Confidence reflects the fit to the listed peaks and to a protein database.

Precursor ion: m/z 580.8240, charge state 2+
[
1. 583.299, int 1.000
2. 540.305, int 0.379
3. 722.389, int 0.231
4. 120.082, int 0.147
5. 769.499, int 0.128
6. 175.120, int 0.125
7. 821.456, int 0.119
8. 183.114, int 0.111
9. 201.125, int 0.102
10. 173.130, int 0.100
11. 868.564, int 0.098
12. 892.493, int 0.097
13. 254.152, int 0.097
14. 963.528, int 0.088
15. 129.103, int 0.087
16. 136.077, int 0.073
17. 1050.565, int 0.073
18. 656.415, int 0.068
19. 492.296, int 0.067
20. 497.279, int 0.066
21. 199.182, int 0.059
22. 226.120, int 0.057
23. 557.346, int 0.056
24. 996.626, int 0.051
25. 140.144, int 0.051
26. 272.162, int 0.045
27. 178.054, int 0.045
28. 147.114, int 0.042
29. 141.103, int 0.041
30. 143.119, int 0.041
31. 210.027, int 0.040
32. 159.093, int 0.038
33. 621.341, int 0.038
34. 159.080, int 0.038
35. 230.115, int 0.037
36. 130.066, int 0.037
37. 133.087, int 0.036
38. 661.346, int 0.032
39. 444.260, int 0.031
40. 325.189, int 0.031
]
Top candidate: KPGASVKVSC[Carbamidomethyl]K
Conf.: 40%
Could also be: another sequence or form (confidence 60%)
Precursor neutral mass: 1159.633 Da
Identified fragments: 129.10: y1-H2O, 147.11: y1, 540.31: b6, 621.34: y5

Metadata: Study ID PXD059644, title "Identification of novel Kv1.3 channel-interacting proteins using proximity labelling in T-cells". The sample originates from Homo sapiens. Sample details: strain: Jurkat clone E6-1; material: cells; medium: RPMI-1640 with 10% FBS. Proteolytic enzyme: trypsin. The instrument in this experiment was Q Exactive. Peaks come from MaxQuant's processed lists, in which most multiply charged fragments are given as 1+.